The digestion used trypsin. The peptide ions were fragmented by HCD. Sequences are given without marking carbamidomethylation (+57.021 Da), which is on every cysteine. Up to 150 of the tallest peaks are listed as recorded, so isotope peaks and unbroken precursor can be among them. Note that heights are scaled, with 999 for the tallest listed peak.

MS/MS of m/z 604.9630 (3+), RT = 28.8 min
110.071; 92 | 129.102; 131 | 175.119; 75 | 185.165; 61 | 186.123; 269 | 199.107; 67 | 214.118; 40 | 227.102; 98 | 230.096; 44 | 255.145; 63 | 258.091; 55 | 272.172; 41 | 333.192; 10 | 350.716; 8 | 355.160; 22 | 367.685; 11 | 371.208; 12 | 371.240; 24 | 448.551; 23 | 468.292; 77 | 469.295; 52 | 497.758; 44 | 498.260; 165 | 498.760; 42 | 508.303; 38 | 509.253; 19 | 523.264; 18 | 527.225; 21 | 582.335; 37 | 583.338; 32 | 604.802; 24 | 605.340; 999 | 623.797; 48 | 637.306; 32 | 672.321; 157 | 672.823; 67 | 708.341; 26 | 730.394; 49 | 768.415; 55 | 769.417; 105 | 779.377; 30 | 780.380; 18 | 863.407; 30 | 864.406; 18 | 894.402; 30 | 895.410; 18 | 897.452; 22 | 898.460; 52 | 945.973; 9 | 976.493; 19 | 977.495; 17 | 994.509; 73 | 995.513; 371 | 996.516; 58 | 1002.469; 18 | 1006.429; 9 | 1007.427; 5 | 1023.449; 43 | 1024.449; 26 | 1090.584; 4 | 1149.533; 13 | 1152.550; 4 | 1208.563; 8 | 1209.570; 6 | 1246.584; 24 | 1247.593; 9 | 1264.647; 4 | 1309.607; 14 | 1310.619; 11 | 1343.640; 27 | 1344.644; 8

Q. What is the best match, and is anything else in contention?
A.
1. VIPCPPFYESDHPVR - high

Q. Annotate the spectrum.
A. 186.123 -> y3++, 672.321 -> y11++, 110.071 -> H immonium, 175.119 -> y1, 672.823 -> y11++ isotope, 185.165 -> a2, 623.797 -> y10++, 508.303 -> y4, 1343.640 -> y11, 371.240 -> y3, 1246.584 -> y10, 1002.469 -> y8, 1149.533 -> y9, 1247.593 -> y10 isotope, 1344.644 -> y11 isotope

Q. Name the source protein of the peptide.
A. Nuclear pore complex protein Nup214 (NUP214, P35658), residues 228 to 242.

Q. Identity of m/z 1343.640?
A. It is y11 at m/z 1343.640: the last 11 residues (PPFYESDHPVR), charge 1+.